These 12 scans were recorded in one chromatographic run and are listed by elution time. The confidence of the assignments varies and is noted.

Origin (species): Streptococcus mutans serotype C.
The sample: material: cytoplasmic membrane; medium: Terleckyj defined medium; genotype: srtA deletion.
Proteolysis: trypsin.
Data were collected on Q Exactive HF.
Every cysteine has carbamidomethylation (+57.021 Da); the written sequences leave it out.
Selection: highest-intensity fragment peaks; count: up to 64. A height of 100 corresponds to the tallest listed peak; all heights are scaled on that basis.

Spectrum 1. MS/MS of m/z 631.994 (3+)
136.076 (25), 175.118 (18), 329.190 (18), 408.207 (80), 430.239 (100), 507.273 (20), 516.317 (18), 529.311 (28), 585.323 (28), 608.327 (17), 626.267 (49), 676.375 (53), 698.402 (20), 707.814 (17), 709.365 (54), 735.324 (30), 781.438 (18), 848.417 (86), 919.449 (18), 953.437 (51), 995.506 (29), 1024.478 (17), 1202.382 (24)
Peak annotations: y4 = 408.207, y5 = 507.273, y6 = 608.327, y7 = 709.365, y9 = 953.437, y10 = 1024.478, b5 = 585.323, b6 = 698.402, b7-H2O = 781.438
Interpretation: KLDDLLTAADETTVSSSK (confidence 90%)
Elemental formula: C79H136N20O33 | Bonds covered: 8 of 17 | Precursor neutral mass: 1892.960 Da

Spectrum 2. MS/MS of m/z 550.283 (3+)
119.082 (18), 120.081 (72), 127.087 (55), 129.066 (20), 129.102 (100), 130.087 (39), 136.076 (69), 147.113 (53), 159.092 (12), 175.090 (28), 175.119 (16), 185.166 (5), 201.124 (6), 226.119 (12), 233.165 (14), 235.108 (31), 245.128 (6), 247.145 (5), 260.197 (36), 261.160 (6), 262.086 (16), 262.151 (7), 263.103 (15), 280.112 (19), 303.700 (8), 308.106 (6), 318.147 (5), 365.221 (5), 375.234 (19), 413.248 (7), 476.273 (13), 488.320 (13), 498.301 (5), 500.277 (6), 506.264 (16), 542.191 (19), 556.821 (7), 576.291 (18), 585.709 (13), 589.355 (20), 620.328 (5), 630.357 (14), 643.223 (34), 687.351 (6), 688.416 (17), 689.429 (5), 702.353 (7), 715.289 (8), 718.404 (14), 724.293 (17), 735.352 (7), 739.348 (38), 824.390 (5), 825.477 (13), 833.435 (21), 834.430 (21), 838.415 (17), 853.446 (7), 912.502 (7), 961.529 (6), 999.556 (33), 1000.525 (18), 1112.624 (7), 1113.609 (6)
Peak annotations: y1 = 147.113, y2 = 260.197, y4 = 476.273, y5 = 589.355, y6 = 688.416, y7 = 825.477, y7++ = 413.248, y8 = 912.502, y9 = 999.556, y9++ = 500.277, y10 = 1112.624, y10++ = 556.821, y11++ = 630.357, b2 = 129.066, y1-H2O = 129.102, y1-NH3 = 130.087, imm(F) = 120.081
Interpretation: GATCFLSSHVLSEIK (confidence 99%)
Elemental formula: C72H117N19O23S | Bonds covered: 11 of 14 | Source protein: ABC transporter ATP-binding protein (IGS65_002910, A0AAX1K4M4) | Precursor neutral mass: 1647.827 Da

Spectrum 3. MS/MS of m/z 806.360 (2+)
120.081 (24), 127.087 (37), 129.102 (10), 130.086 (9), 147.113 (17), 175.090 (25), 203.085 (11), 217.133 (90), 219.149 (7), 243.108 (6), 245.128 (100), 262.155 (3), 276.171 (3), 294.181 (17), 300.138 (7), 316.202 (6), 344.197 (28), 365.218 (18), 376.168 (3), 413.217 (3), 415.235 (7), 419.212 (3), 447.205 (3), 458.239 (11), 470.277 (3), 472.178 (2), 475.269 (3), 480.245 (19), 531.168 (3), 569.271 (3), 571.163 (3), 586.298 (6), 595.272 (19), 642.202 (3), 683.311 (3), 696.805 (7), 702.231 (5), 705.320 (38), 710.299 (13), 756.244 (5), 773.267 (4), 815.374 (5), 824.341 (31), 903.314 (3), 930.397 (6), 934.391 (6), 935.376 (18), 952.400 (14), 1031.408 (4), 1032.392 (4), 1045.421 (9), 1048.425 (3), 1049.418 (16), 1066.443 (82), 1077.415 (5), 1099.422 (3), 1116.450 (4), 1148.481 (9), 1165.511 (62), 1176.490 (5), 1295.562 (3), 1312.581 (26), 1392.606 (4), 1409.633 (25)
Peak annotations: y1 = 147.113, y2 = 294.181, y3 = 365.218, y4 = 480.245, y5 = 595.272, y6 = 710.299, y7 = 824.341, y8 = 952.400, y9 = 1066.443, y10 = 1165.511, y11 = 1312.581, y12 = 1409.633, y12++ = 705.320, b2 = 203.085, b3 = 300.138, b4 = 447.205, y1-H2O = 129.102, y1-NH3 = 130.086, y2-H2O = 276.171, y8-H2O = 934.391, y8-NH3 = 935.376, y9-H2O = 1048.425, y9-NH3 = 1049.418, y10-NH3 = 1148.481, y11-NH3 = 1295.562, y12-NH3 = 1392.606, y12-NH3++ = 696.805, a2 = 175.090, a4 = 419.212, internal-PF-CO = 217.133, internal-NQ = 243.108, internal-PF = 245.128, internal-PFV = 344.197, internal-MPF = 376.168, internal-PFVN = 458.239, internal-NQND = 472.178, internal-PFVNQ = 586.298, imm(F) = 120.081
Interpretation: AMPFVNQNDDDAFK (confidence 99%)
Elemental formula: C70H102N18O24S | Bonds covered: 12 of 13 | Source protein: Ketol-acid reductoisomerase (NADP(+)) (ilvC, Q8DW43) | Precursor neutral mass: 1610.705 Da

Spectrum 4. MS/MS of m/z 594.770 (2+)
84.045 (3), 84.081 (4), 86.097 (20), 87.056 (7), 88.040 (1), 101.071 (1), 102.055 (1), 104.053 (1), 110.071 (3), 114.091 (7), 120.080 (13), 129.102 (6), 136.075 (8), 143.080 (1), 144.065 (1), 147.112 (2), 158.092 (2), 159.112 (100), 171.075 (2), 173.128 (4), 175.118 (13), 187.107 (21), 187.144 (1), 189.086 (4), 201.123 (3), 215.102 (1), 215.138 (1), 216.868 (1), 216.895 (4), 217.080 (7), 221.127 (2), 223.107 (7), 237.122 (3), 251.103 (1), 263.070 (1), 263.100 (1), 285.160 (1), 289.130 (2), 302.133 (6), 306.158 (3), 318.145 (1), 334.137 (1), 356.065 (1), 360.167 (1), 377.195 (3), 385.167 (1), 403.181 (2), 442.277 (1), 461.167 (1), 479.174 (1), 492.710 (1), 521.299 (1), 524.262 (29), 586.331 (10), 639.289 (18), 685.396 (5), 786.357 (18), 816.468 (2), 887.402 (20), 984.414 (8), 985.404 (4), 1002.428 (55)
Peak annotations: y1 = 175.118, y2 = 306.158, y3 = 377.195, y4 = 524.262, y5 = 639.289, y6 = 786.357, y7 = 887.402, y8 = 1002.428, b2 = 187.107, b3 = 302.133, b4 = 403.181, y1-NH3 = 158.092, y2-NH3 = 289.130, y3-NH3 = 360.167, y8-H2O = 984.414, y8-NH3 = 985.404, y8-H2O++ = 492.710, b4-H2O = 385.167, a2 = 159.112, internal-DT-CO = 189.086, internal-VD = 215.102, internal-DT = 217.080, internal-FD = 263.100, internal-DFA = 334.137, internal-DTFD = 479.174, imm(D) = 88.040, imm(M) = 104.053, imm(F) = 120.080
Interpretation: SVDTFDFAMR (confidence 99%)
Elemental formula: C52H77N13O17S | Bonds covered: 8 of 9 | Source protein: Endonuclease (SMU_1485c, Q8DT81) | Precursor neutral mass: 1187.525 Da

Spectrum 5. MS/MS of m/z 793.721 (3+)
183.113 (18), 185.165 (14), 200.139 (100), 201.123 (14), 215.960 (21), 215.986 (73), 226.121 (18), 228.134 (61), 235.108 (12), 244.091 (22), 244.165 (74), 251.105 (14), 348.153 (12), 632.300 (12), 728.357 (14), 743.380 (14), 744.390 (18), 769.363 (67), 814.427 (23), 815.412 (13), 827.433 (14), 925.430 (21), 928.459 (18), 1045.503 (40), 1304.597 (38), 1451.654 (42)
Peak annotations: y2 = 244.165, y5 = 632.300, y6 = 769.363, y8 = 1045.503, y11 = 1304.597, y12 = 1451.654, b2 = 228.134, b8 = 928.459, a2 = 200.139, internal-NE = 244.091
Interpretation: NLNETDKIFGAMYLHMQEPK (confidence 90%)
Elemental formula: C105H163N27O32S2 | Bonds covered: 7 of 19 | Source protein: ATP-dependent helicase/deoxyribonuclease subunit B (rexB, A0AAX1K2X4) | Precursor neutral mass: 2378.141 Da

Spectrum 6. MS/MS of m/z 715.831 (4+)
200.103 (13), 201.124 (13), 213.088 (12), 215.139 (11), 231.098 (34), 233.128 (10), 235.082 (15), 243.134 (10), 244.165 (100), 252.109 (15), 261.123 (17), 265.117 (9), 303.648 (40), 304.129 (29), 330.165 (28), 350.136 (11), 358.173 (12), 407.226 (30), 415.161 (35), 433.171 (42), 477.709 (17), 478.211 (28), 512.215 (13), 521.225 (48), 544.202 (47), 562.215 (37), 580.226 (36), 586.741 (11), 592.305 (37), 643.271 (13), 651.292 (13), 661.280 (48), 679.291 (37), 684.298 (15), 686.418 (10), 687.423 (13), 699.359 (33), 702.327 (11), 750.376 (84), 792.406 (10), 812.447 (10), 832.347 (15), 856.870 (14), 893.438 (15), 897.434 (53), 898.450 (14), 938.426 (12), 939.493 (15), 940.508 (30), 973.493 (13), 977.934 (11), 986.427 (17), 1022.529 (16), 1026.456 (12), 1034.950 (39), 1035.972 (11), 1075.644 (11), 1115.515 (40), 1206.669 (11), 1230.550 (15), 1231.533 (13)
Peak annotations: y2 = 244.165, y3 = 407.226, y5 = 592.305, y7 = 750.376, y8 = 897.434, y10 = 1115.515, y11 = 1230.550, y12++ = 684.298, y17++ = 986.427, y18++ = 1034.950, b3 = 350.136, b5 = 580.226, b6 = 679.291, y17-NH3++ = 977.934, y18-NH3++ = 1026.456, b4-H2O = 433.171, b5-H2O = 562.215, b6-H2O = 661.280, a6 = 651.292, internal-TE-H2O = 213.088, internal-TE = 231.098, internal-PY-CO = 233.128, internal-NH = 252.109, internal-PY = 261.123, internal-YT = 265.117, internal-TEV = 330.165, internal-PPY = 358.173, internal-PPYMVN = 702.327
Interpretation: EGYTEVIPPYMVNHDSMFGTGQYPK (confidence 99%)
Elemental formula: C129H186N30O40S2 | Bonds covered: 13 of 24 | Source protein: Serine--tRNA ligase (serS, Q8DSB7) | Precursor neutral mass: 2859.295 Da

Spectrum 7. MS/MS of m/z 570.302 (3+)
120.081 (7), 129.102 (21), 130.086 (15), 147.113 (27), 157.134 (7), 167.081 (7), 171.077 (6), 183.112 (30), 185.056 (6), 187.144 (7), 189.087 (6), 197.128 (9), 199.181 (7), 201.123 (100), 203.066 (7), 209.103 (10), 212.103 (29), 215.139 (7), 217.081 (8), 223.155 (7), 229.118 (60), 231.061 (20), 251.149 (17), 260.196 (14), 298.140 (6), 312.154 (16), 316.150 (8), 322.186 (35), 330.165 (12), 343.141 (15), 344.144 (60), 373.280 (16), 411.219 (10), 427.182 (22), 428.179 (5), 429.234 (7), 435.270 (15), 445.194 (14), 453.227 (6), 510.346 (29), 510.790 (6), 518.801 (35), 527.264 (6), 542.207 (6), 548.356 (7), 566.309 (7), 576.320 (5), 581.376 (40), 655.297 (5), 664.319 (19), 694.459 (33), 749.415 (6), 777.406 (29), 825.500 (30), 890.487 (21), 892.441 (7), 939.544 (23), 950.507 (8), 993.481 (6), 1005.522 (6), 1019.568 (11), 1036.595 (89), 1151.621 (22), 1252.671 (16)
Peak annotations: y1 = 147.113, y2 = 260.196, y3 = 373.280, y3++ = 187.144, b2 = 229.118, b3 = 344.144, y1-H2O = 129.102, y1-NH3 = 130.086, a2 = 201.123, a3 = 316.150, imm(F) = 120.081
Interpretation: IDDQRYLNGNFLIK (confidence 85%)
Elemental formula: C77H121N21O23 | Bonds covered: 5 of 13 | Source protein: Probable bifunctional oligoribonuclease and PAP phosphatase NrnA (nrnA, Q8DTN6) | Precursor neutral mass: 1707.884 Da

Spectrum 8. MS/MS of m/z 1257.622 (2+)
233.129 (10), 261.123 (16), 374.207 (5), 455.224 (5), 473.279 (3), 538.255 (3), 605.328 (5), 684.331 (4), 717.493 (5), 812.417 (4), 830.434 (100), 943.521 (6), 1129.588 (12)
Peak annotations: y5 = 605.328, y7 = 830.434, y8 = 943.521, y9 = 1129.588, y7-H2O = 812.417, internal-PY-CO = 233.129, internal-PY = 261.123, internal-PYI = 374.207, internal-PQTQ = 455.224, internal-PYIV = 473.279, internal-PQTQTQ = 684.331
Interpretation: SSPYIVNFENAYWIPQTQTQK (confidence 60%)
Precursor neutral mass: 2513.229 Da

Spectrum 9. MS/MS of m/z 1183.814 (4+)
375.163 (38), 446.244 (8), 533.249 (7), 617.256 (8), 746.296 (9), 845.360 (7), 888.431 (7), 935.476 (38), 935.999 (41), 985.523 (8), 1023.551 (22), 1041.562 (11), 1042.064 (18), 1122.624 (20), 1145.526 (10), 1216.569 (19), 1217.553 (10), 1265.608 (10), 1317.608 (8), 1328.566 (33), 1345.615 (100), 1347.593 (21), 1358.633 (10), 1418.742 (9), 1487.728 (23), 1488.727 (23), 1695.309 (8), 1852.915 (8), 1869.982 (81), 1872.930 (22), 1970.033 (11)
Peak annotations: y8 = 1023.551, y9 = 1122.624, y12 = 1487.728, y16 = 1869.982, y16++ = 935.476, y18++ = 1041.562, b7 = 888.431, b9 = 1145.526, b10 = 1216.569, b11 = 1345.615, y16-NH3 = 1852.915, b11-NH3 = 1328.566, a11 = 1317.608, internal-PNY = 375.163, y18++ isotope = 1042.064, y12 isotope = 1488.727
Interpretation: QVFRDNQQEAEPNYWIEDDSWLVPTAISYDVPFRDFTLK (confidence 60%)
Precursor neutral mass: 4731.227 Da

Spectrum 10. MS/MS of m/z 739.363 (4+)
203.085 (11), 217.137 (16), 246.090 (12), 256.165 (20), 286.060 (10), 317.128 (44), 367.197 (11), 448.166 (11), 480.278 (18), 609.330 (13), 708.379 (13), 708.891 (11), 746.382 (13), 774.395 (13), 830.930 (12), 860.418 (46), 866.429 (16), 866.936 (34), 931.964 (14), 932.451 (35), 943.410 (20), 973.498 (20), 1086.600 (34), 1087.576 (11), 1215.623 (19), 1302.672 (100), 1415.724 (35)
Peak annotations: y3 = 367.197, y4 = 480.278, y5 = 609.330, y6 = 746.382, y7 = 860.418, y8 = 973.498, y9 = 1086.600, y10 = 1215.623, y11 = 1302.672, y12++ = 708.379, y14++ = 830.930, y15++ = 866.429, y16++ = 931.964, b3 = 256.165, internal-AM = 203.085, internal-NM = 246.090, internal-MAN = 317.128, internal-MANM = 448.166
Interpretation: IAAMSTTESSIMANMISELINHELGYK (confidence 99%)
Elemental formula: C126H208N32O43S3 | Bonds covered: 14 of 26 | Source protein: Osmoprotectant ABC transporter substrate-binding protein (IGS65_007395, A0AAX1K1X3) | Precursor neutral mass: 2953.423 Da

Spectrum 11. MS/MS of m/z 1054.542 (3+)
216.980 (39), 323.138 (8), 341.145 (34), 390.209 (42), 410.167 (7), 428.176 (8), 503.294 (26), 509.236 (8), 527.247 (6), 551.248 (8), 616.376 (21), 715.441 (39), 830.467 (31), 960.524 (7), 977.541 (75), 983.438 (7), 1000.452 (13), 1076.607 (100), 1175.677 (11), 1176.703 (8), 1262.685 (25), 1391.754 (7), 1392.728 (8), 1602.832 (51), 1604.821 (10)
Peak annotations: y3 = 390.209, y4 = 503.294, y5 = 616.376, y6 = 715.441, y7 = 830.467, y8 = 977.541, y9 = 1076.607, y10 = 1175.677, y12 = 1391.754, y14 = 1602.832, b10 = 1000.452, y8-NH3 = 960.524, b10-NH3 = 983.438, internal-EPN = 341.145, internal-PNES = 428.176, internal-PNESV = 527.247
Interpretation: EAGEVTLNDAIFGIEPNESVVFDVIISQR (confidence 90%)
Elemental formula: C140H221N35O48 | Bonds covered: 11 of 28 | Source protein: Large ribosomal subunit protein uL4 (rplD, A0AAX1K1J5) | Precursor neutral mass: 3160.604 Da

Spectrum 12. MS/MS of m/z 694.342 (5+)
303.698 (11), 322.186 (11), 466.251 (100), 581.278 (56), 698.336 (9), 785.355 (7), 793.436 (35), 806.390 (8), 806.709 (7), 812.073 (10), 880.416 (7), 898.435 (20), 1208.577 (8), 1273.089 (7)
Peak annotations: y4 = 466.251, y5 = 581.278, y7 = 793.436, b3 = 322.186, b7 = 785.355, b8 = 898.435, b22++ = 1208.577
Interpretation: ALHDNFSIKEGLMTTIHAYTGDQMVLDGPHR (confidence 90%)
Elemental formula: C151H235N43O47S2 | Bonds covered: 7 of 30 | Source protein: Glyceraldehyde-3-phosphate dehydrogenase (gapC, Q8DVV3) | Precursor neutral mass: 3466.674 Da